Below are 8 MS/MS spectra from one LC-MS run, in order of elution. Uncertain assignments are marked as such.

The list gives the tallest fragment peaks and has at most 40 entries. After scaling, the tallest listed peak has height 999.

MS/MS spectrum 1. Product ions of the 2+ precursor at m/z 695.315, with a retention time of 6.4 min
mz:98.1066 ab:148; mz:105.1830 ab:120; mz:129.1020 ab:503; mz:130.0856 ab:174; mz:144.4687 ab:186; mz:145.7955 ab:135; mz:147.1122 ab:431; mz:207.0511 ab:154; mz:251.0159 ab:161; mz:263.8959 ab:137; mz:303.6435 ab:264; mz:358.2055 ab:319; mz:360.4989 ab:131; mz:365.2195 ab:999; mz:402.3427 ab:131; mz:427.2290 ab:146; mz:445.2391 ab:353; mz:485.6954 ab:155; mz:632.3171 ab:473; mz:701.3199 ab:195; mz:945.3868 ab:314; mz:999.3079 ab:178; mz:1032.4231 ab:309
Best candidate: K[+58.0055]RNEDEDSPNK
How sure: very low, 30%
Neutral mass: 1388.615 Da
Peak assignments:
| m/z | ion |
|---|---|
| 129.1020 | y1-H2O |
| 130.0856 | y1-NH3 |
| 147.1122 | y1 |
| 358.2055 | y3 |
| 427.2290 | y4-H2O |
| 445.2391 | y4 |
| 701.3199 | b5 |
| 945.3868 | b7 |
| 1032.4231 | b8 |

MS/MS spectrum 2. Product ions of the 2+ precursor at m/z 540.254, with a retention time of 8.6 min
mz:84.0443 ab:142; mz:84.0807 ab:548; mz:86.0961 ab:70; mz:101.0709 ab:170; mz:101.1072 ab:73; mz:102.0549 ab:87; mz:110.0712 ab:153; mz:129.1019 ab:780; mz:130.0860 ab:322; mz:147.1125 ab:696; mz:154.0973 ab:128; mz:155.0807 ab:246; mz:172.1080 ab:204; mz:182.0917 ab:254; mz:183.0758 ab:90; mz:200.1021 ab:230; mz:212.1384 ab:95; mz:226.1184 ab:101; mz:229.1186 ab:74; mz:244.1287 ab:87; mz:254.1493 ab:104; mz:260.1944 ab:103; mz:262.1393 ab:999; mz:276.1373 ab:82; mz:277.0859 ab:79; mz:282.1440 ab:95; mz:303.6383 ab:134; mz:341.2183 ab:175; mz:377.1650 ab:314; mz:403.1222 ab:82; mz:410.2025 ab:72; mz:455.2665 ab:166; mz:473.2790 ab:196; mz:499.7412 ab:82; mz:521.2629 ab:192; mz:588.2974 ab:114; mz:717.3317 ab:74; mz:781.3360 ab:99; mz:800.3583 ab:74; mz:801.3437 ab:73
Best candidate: QAVEM[+15.9949]KN[+0.9840]DK
How sure: high, 99%
Elemental formula: C43H74N12O18S
Calculated mass: 1078.4965 Da
Source protein: Heterogeneous nuclear ribonucleoproteins C1/C2 (HNRNPC, P07910)
Neutral mass: 1078.493 Da
Peak assignments:
| m/z | ion |
|---|---|
| 84.0443 | immonium E-H2O |
| 84.0807 | immonium K-NH3 |
| 101.0709 | a1 |
| 101.1072 | immonium K |
| 102.0549 | immonium E |
| 129.1019 | y1-H2O |
| 130.0860 | y1-NH3 |
| 147.1125 | y1 |
| 172.1080 | a2 |
| 182.0917 | b2-H2O |
| 183.0758 | b2-NH3 |
| 200.1021 | b2 |
| 229.1186 | int. VE |
| 244.1287 | y2-H2O |
| 262.1393 | y2 |
| 276.1373 | int. M[+15.9949]K |
| 277.0859 | int. EM[+15.9949] |
| 282.1440 | b3-NH3 |
| 377.1650 | y3 |
| 410.2025 | b4-H2O |
| 588.2974 | y5-CH4SO |
| 781.3360 | y6 |
| 800.3583 | b7-H2O |
| 801.3437 | b7-NH3 |

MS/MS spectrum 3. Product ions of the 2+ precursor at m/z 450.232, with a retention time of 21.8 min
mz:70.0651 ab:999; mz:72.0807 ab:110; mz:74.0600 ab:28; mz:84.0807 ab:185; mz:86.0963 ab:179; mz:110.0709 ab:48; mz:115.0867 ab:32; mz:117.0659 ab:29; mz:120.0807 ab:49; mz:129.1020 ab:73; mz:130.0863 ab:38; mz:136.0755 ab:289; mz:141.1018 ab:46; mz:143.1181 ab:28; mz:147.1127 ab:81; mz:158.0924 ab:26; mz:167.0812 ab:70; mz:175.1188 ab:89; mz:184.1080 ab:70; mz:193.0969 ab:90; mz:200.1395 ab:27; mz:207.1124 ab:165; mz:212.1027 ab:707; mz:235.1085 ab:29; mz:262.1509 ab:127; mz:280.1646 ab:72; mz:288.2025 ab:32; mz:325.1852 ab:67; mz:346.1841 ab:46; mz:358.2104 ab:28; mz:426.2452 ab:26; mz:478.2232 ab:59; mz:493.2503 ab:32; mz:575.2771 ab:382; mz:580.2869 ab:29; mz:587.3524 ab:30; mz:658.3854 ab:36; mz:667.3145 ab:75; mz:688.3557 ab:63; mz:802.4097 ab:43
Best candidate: PNLPSESR
How sure: high, 99%
Elemental formula: C37H62N12O14
Calculated mass: 898.4508 Da
Source protein: Serine/arginine-rich splicing factor 4 (SRSF4, Q08170)
Neutral mass: 898.449 Da
Peak assignments:
| m/z | ion |
|---|---|
| 70.0651 | immonium P |
| 86.0963 | immonium L/I |
| 158.0924 | y1-NH3 |
| 175.1188 | y1 |
| 184.1080 | a2 |
| 212.1027 | b2 |
| 262.1509 | y2 |
| 325.1852 | b3 |
| 478.2232 | y4 |
| 575.2771 | y5 |
| 688.3557 | y6 |
| 802.4097 | y7 |

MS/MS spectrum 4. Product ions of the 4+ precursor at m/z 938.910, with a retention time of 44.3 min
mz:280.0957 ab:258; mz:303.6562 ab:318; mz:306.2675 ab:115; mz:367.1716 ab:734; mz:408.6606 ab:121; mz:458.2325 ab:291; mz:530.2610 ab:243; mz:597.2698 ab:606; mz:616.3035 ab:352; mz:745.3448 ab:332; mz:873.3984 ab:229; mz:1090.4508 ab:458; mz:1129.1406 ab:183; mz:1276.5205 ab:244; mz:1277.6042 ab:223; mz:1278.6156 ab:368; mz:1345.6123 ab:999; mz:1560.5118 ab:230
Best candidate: THQPSDEVGTSIEHPREAEEVM[+15.9949]DAGC[+57.0215]QESAGPER isolated at M+1
How sure: low, 60%
Neutral mass: 3751.611 Da (M+1 peak)
Peak assignments:
| m/z | ion |
|---|---|
| 367.1716 | b3 |
| 458.2325 | y4 |
| 616.3035 | y6 |
| 745.3448 | y7 |
| 873.3984 | y8 |
| 1090.4508 | y10 |
| 1129.1406 | y31³⁺ |
| 1276.5205 | y12 |

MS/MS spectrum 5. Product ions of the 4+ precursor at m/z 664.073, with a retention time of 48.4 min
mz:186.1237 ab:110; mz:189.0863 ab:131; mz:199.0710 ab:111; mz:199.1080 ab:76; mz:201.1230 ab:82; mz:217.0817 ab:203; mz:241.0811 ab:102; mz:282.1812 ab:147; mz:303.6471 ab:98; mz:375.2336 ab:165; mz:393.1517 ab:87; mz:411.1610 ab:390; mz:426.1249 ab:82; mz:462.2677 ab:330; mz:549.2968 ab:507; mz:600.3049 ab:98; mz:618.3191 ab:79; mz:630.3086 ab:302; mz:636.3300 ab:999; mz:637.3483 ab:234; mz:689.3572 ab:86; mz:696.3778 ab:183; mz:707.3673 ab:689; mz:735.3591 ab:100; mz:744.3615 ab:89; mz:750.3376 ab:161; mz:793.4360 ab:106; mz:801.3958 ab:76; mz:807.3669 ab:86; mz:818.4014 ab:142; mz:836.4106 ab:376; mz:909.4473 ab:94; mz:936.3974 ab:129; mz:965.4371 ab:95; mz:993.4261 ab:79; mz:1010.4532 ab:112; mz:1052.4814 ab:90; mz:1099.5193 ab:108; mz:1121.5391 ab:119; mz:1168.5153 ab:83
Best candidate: TDHPEIGEGK[+58.0055]PTPALSEEASSSSIR
How sure: very low, 35%
Neutral mass: 2652.263 Da
Peak assignments:
| m/z | ion |
|---|---|
| 189.0863 | a2 |
| 199.0710 | b2-H2O |
| 199.1080 | int. PT |
| 201.1230 | int. LS |
| 217.0817 | b2 |
| 282.1812 | int. PAL |
| 375.2336 | y3 |
| 462.2677 | y4 |
| 549.2968 | y5 |
| 618.3191 | y6-H2O |
| 636.3300 | y6 |
| 689.3572 | y7-H2O |
| 707.3673 | y7 |
| 750.3376 | b7 |
| 801.3958 | b15²⁺ |
| 818.4014 | y8-H2O |
| 836.4106 | y8 |
| 936.3974 | b9 |
| 965.4371 | y9 |
| 1052.4814 | y10 |

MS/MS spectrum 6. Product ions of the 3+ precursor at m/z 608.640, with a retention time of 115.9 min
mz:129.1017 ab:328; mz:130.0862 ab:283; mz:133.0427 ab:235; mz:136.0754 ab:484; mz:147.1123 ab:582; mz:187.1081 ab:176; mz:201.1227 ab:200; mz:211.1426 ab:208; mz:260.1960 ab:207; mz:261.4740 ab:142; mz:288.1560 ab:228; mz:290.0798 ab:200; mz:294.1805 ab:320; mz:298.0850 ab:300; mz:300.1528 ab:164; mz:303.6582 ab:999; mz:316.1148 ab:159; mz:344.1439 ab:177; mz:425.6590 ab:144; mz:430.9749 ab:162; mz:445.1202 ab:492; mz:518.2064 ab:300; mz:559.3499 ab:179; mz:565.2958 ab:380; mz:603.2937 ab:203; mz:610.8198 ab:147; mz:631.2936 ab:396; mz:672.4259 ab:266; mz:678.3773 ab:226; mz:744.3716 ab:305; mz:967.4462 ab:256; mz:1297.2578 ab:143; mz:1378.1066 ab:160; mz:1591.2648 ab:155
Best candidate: TK[+58.0055]DDIIIC[+57.0215]EIGDVFK
How sure: medium, 75%
Neutral mass: 1822.898 Da
Peak assignments:
| m/z | ion |
|---|---|
| 129.1017 | y1-H2O |
| 130.0862 | y1-NH3 |
| 133.0427 | immonium C(cam) |
| 147.1123 | y1 |
| 288.1560 | b2 |
| 294.1805 | y2 |
| 300.1528 | int. EIG |
| 344.1439 | int. DDI |
| 518.2064 | b4 |
| 565.2958 | y5 |
| 603.2937 | a5 |
| 631.2936 | b5 |
| 678.3773 | y6 |
| 744.3716 | b6 |
| 967.4462 | y8 |

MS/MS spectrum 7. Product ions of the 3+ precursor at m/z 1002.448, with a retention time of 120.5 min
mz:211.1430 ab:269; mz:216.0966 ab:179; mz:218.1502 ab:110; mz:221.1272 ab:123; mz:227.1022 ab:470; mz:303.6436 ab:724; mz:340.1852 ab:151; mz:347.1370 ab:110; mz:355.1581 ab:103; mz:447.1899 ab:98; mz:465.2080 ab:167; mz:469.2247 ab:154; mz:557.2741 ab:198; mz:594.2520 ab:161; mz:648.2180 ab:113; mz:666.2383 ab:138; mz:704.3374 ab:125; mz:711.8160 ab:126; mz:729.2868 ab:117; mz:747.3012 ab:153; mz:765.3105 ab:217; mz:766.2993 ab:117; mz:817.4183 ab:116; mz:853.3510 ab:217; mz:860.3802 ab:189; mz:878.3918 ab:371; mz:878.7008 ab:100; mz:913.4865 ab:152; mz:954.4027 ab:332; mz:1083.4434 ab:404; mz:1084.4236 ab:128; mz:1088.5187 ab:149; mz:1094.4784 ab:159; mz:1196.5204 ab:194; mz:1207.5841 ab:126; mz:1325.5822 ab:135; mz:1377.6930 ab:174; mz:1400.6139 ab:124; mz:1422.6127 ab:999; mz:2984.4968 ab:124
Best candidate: SGSSM[+15.9949]EAVLPIMSQ[+0.9840]FPEIETC[+57.0215]VEC[+57.0215]SAK isolated at M+1
How sure: low, 45%
Lower-ranked matches: SGSSM[+15.9949]EAVLPIMSQFPEIETC[+57.0215]VEC[+57.0215]SAK isolated at M+2, low, 40%
A deamidated peptide is hard to tell from a heavier isotope of the unmodified one.
Source protein: Mitochondrial Rho GTPase 2 (RHOT2, Q8IXI1)
Neutral mass: 3004.322 Da (M+1 peak)
Peak assignments (top candidate):
| m/z | ion |
|---|---|
| 211.1430 | int. LP |
| 218.1502 | y2 |
| 227.1022 | int. PE |
| 340.1852 | int. PEI |
| 447.1899 | int. M[+15.9949]EAV |
| 465.2080 | y4 |
| 469.2247 | int. PEIE |
| 594.2520 | y5 |
| 648.2180 | b7-H2O |
| 666.2383 | b7 |
| 711.8160 | y12²⁺ |
| 747.3012 | b8-H2O |
| 765.3105 | b8 |
| 853.3510 | y7 |
| 860.3802 | b9-H2O |
| 878.3918 | b9 |
| 954.4027 | y8 |
| 1083.4434 | y9 |
| 1088.5187 | b11 |
| 1196.5204 | y10 |
| 1325.5822 | y11 |
| 1422.6127 | y12 |

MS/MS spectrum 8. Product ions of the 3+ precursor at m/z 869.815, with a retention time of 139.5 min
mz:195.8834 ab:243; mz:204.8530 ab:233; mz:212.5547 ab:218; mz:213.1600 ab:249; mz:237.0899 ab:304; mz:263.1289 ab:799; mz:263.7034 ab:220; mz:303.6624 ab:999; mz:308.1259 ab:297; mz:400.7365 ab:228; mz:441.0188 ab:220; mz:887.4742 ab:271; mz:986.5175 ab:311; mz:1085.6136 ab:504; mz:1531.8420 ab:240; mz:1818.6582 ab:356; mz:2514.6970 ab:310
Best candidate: IPQLYQSGVVVLVLTVLSSMGLAAM[+15.9949] isolated at M+2
How sure: low, 60%
Neutral mass: 2606.423 Da (M+2 peak)
Peak assignments:
| m/z | ion |
|---|---|
| 237.0899 | y2 |
| 308.1259 | y3 |
| 887.4742 | b8 |
| 986.5175 | b9 |
| 1085.6136 | b10 |

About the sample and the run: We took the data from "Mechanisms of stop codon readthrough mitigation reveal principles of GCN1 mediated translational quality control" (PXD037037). Organisms in this study: Caenorhabditis elegans and Homo sapiens. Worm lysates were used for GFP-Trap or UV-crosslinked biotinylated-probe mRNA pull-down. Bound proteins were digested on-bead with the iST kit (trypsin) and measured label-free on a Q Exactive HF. Protease: trypsin. Mass spectrometer Q Exactive HF, fragmentation HCD.